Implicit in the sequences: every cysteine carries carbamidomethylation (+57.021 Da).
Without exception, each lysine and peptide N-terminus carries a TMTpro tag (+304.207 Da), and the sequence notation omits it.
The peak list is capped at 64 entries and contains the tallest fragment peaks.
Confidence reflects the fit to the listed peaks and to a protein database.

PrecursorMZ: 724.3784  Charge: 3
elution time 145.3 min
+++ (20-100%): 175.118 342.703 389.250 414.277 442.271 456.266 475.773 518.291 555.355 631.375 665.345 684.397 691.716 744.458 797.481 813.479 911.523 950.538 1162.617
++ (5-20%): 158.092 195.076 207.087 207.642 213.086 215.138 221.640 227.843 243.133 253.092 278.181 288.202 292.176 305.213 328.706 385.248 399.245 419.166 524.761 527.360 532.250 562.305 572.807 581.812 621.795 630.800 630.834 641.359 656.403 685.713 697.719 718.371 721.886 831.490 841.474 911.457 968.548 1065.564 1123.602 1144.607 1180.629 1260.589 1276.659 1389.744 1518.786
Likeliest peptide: HLEINPDHS[+79.9663]IIETLR
Probability correct: 0.99
Elemental formula: C86[13C]7H153N24[15N]2O31P
Share of listed intensity explained: 85%
Bonds covered: 13 of 14
Source protein: Heat shock protein HSP 90-alpha (HSP90AA1, P07900)
Location: 633-647
Protein's organism: Homo sapiens
Precursor neutral mass: 2170.113 Da
Order taken from the database: P6-D7
Assigned peaks: [(158.092, "y1-NH3"), (175.118, "y1"), (213.086, "internal-PD"), (215.138, "internal-TL"), (221.640, "b1²⁺"), (243.133, "internal-LE"), (253.092, "internal-DH"), (278.181, "b2²⁺"), (288.202, "y2"), (305.213, "tag ion"), (342.703, "b3²⁺"), (389.250, "y3"), (399.245, "b4²⁺"), (414.277, "a1"), (442.271, "b1"), (456.266, "b5²⁺"), (475.773, "y8-H3PO4²⁺"), (518.291, "y4"), (524.761, "y8²⁺"), (527.360, "a2"), (555.355, "b2"), (562.305, "b7²⁺"), (581.812, "y10-H3PO4²⁺"), (621.795, "y10-H2O²⁺"), (630.800, "y10²⁺"), (630.834, "b8²⁺"), (631.375, "y5"), (656.403, "a3"), (665.345, "b9-H3PO4²⁺"), (684.397, "b3"), (691.716, "parent-H3PO4³⁺"), (718.371, "parent-H2O³⁺"), (721.886, "b10-H3PO4²⁺"), (744.458, "y6"), (797.481, "b4"), (813.479, "y7-H3PO4"), (911.457, "y7"), (911.523, "b5"), (950.538, "y8-H3PO4"), (1065.564, "y9-H3PO4"), (1123.602, "b7"), (1162.617, "y10-H3PO4"), (1260.589, "y10"), (1276.659, "y11-H3PO4"), (1389.744, "y12-H3PO4"), (1518.786, "y13-H3PO4")]

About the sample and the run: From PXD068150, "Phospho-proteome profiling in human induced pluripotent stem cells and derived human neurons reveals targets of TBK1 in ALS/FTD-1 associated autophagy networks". Material from Homo sapiens was analysed. Sample conditions: method: TMTpro 18-plex, Orbitrap HCD MS2. The peptides come from proteins digested with trypsin. Acquired with HCD fragmentation.